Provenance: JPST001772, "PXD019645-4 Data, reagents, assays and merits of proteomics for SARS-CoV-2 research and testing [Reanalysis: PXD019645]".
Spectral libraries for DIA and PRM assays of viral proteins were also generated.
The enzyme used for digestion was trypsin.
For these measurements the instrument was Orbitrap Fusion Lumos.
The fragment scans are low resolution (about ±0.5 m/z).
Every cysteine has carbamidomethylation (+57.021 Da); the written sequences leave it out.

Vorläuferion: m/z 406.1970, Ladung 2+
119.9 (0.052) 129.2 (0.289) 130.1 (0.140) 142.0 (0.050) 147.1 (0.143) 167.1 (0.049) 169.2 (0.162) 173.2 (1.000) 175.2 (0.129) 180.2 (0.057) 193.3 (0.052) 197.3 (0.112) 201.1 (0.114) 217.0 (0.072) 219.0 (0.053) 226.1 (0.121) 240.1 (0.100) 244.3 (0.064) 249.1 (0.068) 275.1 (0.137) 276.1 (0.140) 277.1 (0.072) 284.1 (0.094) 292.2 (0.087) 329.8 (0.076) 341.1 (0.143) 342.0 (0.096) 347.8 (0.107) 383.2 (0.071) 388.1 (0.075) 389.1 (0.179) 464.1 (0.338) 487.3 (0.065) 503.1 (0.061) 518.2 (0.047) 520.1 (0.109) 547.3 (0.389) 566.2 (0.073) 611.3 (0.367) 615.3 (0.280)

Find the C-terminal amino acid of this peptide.
K, that is, lysine.

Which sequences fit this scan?
SLM(ox)STEK
Confidence: 0.95

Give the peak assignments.
| m/z | ion |
|---|---|
| 147.1 | y1+ |
| 276.1 | y2+ |
| 464.1 | y4+ |
| 611.3 | y5+ |
| 201.1 | b2+ |
| 518.2 | b5-H2O+ |
| 173.2 | a2+ |

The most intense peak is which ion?
The m/z 173.2 peak is a2+, meaning the first 2 residues (SL), charge 1+, minus CO.